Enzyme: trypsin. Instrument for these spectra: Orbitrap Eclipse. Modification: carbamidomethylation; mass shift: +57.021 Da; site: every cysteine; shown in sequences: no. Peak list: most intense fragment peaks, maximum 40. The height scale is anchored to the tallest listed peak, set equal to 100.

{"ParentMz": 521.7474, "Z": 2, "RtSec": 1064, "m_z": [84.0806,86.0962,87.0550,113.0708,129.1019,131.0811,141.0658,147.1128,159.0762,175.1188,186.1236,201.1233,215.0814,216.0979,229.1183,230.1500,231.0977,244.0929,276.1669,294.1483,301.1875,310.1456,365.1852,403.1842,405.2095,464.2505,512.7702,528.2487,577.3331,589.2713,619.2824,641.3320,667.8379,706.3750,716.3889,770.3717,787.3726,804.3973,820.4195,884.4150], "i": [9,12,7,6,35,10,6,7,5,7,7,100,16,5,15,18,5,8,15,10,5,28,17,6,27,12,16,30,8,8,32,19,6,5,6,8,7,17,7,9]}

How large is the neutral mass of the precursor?
With 1.00728 as the proton mass, (m/z − 1.00728) × 2 = 1041.480 Da.

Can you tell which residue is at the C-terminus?
Lysine, written K.

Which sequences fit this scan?
GTNELYAM(+15.99)K [very strong]

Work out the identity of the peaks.
84.0806 → Imm-K-NH3
86.0962 → Imm-L/I
87.0550 → Imm-N
129.1019 → y1-H2O
131.0811 → a2
141.0658 → b2-H2O
147.1128 → y1
159.0762 → b2
230.1500 → y2-CH4SO
294.1483 → y2
301.1875 → y3-CH4SO
365.1852 → y3
464.2505 → y4-CH4SO
528.2487 → y4
577.3331 → y5-CH4SO
641.3320 → y5
706.3750 → y6-CH4SO
770.3717 → y6
820.4195 → y7-CH4SO
884.4150 → y7

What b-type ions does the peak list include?
b2.

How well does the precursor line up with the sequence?
The error is +0.1 ppm, given a calculated m/z of 521.7473.

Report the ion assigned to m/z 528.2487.
Ion y4 is the peak at m/z 528.2487: the last 4 residues (YAMK), charge 1+.

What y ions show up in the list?
y1, y2, y3, y4, y5, y6 and y7.